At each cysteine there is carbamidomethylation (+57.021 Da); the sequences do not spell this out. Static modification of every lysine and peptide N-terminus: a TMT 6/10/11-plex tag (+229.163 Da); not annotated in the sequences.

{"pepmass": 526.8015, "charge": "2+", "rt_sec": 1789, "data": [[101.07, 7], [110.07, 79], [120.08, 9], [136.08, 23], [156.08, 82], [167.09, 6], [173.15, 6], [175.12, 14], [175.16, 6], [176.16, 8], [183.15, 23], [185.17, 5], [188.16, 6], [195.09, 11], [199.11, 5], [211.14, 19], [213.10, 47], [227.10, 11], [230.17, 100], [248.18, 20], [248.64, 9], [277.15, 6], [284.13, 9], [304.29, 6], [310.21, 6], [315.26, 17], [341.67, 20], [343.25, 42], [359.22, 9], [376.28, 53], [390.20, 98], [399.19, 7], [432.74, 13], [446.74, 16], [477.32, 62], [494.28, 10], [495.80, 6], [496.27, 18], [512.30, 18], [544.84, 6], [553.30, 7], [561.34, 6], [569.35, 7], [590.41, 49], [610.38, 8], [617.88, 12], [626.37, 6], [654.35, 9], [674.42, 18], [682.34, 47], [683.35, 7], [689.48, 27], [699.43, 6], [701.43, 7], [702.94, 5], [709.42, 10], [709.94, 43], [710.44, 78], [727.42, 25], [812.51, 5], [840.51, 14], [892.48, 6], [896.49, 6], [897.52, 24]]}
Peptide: LPEGTLGH (confidence 0.99)
Error: +1.8 ppm
Taxon: Rattus norvegicus
Observed mass: 1051.588 Da
Termini: one end was not made by the enzyme
Order not shown by the fragments: P2-E3
Fragment matches:
| m/z | ion |
|---|---|
| 110.07 | imm. H |
| 156.08 | y(1) |
| 195.09 | y(2)-H2O |
| 213.10 | y(2) |
| 230.17 | tag ion |
| 284.13 | internal PEG |
| 315.26 | a(1) |
| 343.25 | b(1) |
| 569.35 | b(3) |
| 626.37 | b(4) |
| 699.43 | a(5) |
| 709.42 | b(5)-H2O |
| 727.42 | b(5) |
| 812.51 | a(6) |
| 840.51 | b(6) |
| 897.52 | b(7) |

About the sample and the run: The sample analysed here came from Rattus norvegicus. Experimental condition: material: adenohypophysis; multiplexed conditions: negative control and GnRH (gonadorelin) treated. The peptides result from digestion with trypsin. The mass spectrometer used was Q Exactive HF, with HCD as the fragmentation method.